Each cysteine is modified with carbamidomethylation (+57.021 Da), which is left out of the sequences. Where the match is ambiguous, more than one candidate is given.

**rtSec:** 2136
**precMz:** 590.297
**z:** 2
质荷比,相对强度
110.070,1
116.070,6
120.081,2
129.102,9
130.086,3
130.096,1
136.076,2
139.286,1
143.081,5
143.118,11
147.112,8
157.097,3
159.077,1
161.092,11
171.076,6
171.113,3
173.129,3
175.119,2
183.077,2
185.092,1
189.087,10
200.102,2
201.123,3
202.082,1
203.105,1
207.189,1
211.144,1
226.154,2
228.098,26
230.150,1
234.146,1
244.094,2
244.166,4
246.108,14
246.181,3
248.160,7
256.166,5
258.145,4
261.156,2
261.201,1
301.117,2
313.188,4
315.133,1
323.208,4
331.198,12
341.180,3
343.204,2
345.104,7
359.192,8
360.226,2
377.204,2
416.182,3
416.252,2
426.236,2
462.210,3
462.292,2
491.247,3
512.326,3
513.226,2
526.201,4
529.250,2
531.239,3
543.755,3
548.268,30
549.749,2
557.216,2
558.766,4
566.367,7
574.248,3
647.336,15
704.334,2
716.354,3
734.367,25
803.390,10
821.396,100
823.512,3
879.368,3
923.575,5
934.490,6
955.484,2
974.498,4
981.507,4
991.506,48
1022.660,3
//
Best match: STGISSVGNETK
Assignment confidence: secure, 99%
Explained intensity: 74% | Bond coverage: 10 of 11 | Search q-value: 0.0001 | Protein match: Proline dehydrogenase (g.11201, A0A1B6GEX6) | Measured neutral mass: 1178.579 Da
Identified fragments:
147.11: y1
248.16: y2
377.20: y3
491.25: y4
548.27: y5
647.34: y6
734.37: y7
821.40: y8
934.49: y9
991.51: y10
189.09: b2
246.11: b3
359.19: b4
803.39: b9
129.10: y1-H2O
130.09: y1-NH3
230.15: y2-H2O
531.24: y5-NH3
716.35: y7-H2O
171.08: b2-H2O
228.10: b3-H2O
341.18: b4-H2O
161.09: a2
331.20: a4
143.12: GI-CO internal
157.10: VG internal
159.08: TG internal
171.11: GI internal
173.13: IS-CO internal
201.12: IS internal
244.09: NE internal
258.15: GIS internal

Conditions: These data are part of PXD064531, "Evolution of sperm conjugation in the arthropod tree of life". The sample: organism: Cuerna striata; material: spermatostyles (pooled from several males); extract: SDS-PAGE gel slice, in-gel tryptic digest; fraction: gel slice 3. Protein digestion was performed with trypsin. The spectra were recorded on Orbitrap Fusion Lumos.